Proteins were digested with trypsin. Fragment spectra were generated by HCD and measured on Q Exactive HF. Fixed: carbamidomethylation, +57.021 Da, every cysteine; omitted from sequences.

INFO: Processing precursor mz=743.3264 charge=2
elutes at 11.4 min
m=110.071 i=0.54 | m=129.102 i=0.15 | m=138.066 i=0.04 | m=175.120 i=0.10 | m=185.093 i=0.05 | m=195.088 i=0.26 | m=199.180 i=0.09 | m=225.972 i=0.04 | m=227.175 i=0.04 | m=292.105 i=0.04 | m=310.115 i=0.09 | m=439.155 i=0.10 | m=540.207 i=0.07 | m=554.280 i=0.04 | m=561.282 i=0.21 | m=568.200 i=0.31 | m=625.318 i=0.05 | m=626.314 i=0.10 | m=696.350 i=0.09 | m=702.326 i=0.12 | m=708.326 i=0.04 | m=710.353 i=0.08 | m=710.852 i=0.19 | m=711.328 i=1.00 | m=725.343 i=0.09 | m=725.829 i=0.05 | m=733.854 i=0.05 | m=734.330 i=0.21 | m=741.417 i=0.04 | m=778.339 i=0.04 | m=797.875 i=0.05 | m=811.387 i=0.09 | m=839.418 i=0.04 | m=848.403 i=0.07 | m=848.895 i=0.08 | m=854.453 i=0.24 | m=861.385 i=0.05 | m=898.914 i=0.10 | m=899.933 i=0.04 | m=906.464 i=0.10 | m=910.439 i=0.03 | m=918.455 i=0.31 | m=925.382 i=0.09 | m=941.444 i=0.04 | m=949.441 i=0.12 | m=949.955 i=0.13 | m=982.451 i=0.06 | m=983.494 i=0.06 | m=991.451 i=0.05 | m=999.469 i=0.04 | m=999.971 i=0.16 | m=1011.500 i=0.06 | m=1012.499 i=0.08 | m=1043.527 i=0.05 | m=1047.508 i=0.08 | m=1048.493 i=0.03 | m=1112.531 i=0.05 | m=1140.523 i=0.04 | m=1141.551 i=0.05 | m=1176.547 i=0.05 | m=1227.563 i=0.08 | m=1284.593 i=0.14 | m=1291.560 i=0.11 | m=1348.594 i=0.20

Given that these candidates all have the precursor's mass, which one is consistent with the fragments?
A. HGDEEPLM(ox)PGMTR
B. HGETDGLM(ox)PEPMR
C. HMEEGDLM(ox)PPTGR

Choice A (HGDEEPLM(ox)PGMTR). Matched b and y ions stand at 14 for A, 5 for B and 2 for C.

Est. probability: 99%
Assignments: 711.328 precursor-CH4SO²⁺, 110.071 immonium H, 918.455 y8, 568.200 b5, 195.088 b2, 854.453 y8-CH4SO, 561.282 y5, 734.330 precursor-H2O²⁺, 1348.594 y12, 1284.593 y12-CH4SO, 1291.560 y11, 175.120 y1, 439.155 b4, 925.382 b8, 310.115 b3, 1227.563 y11-CH4SO, 1047.508 y9, 540.207 a5, 983.494 y9-CH4SO, 1176.547 y10, 708.326 y6, 292.105 b3-H2O, 778.339 b7
Probably mixed in: LLKEEQNITTTTTTNHETVDAANQHR (4+, m/z 742.12): 227.175 b2, 554.280 y4, 625.318 y5, 741.417 b6, 811.387 y7, 1011.500 y9